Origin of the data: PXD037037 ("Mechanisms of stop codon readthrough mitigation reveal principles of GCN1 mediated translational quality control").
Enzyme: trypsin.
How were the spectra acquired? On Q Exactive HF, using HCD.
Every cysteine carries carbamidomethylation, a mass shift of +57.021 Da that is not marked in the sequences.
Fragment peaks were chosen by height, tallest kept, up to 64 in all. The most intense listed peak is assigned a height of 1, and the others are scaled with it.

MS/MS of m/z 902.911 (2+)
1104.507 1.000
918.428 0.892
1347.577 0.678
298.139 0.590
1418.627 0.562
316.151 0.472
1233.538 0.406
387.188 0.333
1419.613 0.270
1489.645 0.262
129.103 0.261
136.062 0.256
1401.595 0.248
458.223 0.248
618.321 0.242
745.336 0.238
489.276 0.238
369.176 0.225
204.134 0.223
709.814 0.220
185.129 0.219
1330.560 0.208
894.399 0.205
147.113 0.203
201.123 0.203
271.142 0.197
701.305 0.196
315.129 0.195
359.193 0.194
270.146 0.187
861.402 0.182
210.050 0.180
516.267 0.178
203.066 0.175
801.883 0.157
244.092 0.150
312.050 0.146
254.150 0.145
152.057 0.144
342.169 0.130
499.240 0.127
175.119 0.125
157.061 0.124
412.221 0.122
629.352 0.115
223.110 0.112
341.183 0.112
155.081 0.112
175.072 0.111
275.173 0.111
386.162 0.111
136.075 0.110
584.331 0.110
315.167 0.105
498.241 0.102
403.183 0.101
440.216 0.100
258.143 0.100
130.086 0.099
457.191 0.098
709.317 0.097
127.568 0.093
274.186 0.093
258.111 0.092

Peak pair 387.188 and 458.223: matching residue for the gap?
For a gap of 71.035, the match is alanine (A), with residue mass 71.037.

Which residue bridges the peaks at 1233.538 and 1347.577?
The peaks are 114.039 apart, matching asparagine (N) with residue mass 114.043.

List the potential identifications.
- N[Deamidated]SLAANEWGNEEREGK	confident

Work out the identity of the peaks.
129.103 y1-H2O, 130.086 y1-NH3, 147.113 y1, 175.072 a2, 185.129 internal LA, 201.123 internal SL, 203.066 b2, 204.134 y2, 244.092 internal NE, 298.139 b3-H2O, 315.129 internal ANE, 315.167 y3-H2O, 316.151 b3, 359.193 a4, 369.176 b4-H2O, 387.188 b4, 440.216 b5-H2O, 458.223 b5, 489.276 y4, 618.321 y5, 701.305 b7, 709.814 y12^2+, 745.336 y13^2+, 801.883 y14^2+, 861.402 y7, 894.399 precursor-NH3^2+, 918.428 y8, 1104.507 y9, 1233.538 y10, 1330.560 y11-NH3, 1347.577 y11, 1401.595 y12-NH3, 1418.627 y12, 1489.645 y13

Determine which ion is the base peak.
The ion y9 accounts for m/z 1104.507: the last 9 residues (WGNEEREGK), charge 1+.

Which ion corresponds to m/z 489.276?
The ion observed at m/z 489.276 is y4. It represents the last 4 residues (REGK), charge 1+.

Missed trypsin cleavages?
Yes; the enzyme missed 1, after R13.